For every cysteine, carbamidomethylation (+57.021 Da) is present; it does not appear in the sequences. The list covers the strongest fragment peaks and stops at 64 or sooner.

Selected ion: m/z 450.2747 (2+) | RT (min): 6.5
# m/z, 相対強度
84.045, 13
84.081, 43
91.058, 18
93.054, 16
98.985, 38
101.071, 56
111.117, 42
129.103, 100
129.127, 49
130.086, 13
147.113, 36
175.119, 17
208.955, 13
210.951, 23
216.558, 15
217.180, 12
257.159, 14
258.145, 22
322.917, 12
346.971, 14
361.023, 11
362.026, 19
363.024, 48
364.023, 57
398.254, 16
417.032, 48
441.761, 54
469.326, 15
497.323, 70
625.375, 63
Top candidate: RQLVQQK - fairly high, 95%
Calculated monoisotopic mass: 898.5348 Da; Error: -0.0 ppm; Bonds covered: 4 of 6; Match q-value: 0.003; Neutral mass: 898.535 Da; Order not fixed by the main ion series: R1-L3
Interpreted peaks: y1-H2O (129.103) | b4 (497.323) | b5 (625.375) | imm(Q) (101.071) | p-NH3 2+ (441.761) | imm(K-NH3) (84.081) | y1 (147.113) | y2-NH3 (258.145) | b3 (398.254) | a4 (469.326) | y2-H2O (257.159) | imm(Q-NH3) (84.045) | y1-NH3 (130.086)

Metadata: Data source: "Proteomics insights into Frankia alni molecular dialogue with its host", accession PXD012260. The sample comes from Frankia alni ACN14a. Sample conditions: strain: ACN14a. Enzyme used for proteolysis: trypsin. Data acquired on Q Exactive.